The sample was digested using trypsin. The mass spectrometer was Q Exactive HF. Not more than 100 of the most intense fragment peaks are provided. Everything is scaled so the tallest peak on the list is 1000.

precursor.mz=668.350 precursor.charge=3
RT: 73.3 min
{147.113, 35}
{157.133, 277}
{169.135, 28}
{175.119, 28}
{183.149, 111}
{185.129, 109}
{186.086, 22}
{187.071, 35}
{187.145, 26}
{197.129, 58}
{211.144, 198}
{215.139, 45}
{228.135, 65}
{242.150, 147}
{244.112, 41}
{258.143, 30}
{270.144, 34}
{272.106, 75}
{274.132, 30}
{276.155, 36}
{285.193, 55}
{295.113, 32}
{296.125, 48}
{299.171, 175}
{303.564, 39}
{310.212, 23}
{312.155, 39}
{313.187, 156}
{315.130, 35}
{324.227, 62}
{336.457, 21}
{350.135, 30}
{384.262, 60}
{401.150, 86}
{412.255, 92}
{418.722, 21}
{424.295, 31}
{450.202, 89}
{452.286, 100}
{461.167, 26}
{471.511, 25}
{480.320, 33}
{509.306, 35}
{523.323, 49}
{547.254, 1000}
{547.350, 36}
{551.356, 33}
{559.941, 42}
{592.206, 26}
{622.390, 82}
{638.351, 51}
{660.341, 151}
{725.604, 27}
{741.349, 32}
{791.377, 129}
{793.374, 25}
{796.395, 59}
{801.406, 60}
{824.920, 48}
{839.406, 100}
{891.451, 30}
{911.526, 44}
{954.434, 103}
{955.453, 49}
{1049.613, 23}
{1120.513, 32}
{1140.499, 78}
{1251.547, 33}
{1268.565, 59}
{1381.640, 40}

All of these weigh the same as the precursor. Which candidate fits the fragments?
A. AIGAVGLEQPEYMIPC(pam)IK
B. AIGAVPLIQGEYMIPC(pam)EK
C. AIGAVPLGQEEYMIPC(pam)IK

Answer: B
Matched b and y ions per candidate: 6 for A, 19 for B and 9 for C.

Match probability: 0.99
Labelled peaks: [(147.113, "y1"), (276.155, "y2"), (450.202, "y3"), (547.254, "y4"), (274.132, "y4++"), (660.341, "y5"), (791.377, "y6"), (954.434, "y7"), (1140.499, "y9"), (1268.565, "y10"), (1381.640, "y11"), (796.395, "y13++"), (185.129, "b2"), (242.150, "b3"), (313.187, "b4"), (412.255, "b5"), (509.306, "b6"), (622.390, "b7"), (1049.613, "b11"), (258.143, "y2-H2O"), (1251.547, "y10-NH3"), (157.133, "a2"), (285.193, "a4"), (384.262, "a5"), (169.135, "internal VP-CO"), (183.149, "internal PL-CO"), (186.086, "internal QG"), (187.071, "internal GE"), (197.129, "internal VP"), (211.144, "internal PL"), (228.135, "internal GAV"), (244.112, "internal PC(pam)-CO"), (272.106, "internal PC(pam)"), (295.113, "internal YM"), (299.171, "internal IQG"), (310.212, "internal VPL"), (315.130, "internal QGE"), (324.227, "internal PLI"), (350.135, "internal GEY"), (401.150, "internal PC(pam)E"), (452.286, "internal PLIQ"), (638.351, "internal PLIQGE")]